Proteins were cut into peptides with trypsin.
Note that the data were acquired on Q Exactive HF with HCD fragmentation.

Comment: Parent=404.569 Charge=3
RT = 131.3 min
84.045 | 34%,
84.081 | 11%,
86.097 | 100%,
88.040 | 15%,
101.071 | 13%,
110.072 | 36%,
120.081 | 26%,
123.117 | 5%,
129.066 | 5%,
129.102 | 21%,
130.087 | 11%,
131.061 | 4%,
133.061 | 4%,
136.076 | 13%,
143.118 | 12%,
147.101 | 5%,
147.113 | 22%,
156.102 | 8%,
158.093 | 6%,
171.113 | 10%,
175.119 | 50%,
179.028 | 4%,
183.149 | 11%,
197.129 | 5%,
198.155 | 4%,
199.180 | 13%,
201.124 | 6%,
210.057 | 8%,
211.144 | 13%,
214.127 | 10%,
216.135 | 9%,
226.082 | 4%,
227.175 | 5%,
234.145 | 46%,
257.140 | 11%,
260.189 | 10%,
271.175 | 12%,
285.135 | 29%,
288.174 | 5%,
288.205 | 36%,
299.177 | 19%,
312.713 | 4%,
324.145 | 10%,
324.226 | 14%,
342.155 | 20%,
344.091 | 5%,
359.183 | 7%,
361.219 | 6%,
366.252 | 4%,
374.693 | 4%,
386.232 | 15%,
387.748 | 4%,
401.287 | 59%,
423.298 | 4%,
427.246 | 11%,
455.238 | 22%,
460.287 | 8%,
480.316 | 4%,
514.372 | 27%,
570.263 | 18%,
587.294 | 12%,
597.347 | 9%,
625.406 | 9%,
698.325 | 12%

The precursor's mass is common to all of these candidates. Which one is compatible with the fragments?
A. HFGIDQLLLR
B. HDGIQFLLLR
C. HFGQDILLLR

Result: A, HFGIDQLLLR. How many b and y ions does each candidate match? 9 for A, 5 for B and 7 for C.

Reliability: secure, 99%
Interpreted peaks: 84.045 immonium Q-NH3, 86.097 immonium L/I, 88.040 immonium D, 101.071 immonium Q, 110.072 immonium H, 120.081 immonium F, 143.118 int. GI-CO, 158.093 y_1-NH3, 171.113 int. GI, 175.119 y_1, 199.180 int. LL-CO, 227.175 int. LL, 257.140 a_2, 271.175 y_2-NH3, 285.135 b_2, 288.205 y_2, 324.145 b_3-H2O, 342.155 b_3, 401.287 y_3, 427.246 a_4, 455.238 b_4, 514.372 y_4, 570.263 b_5, 625.406 y_5-NH3, 698.325 b_6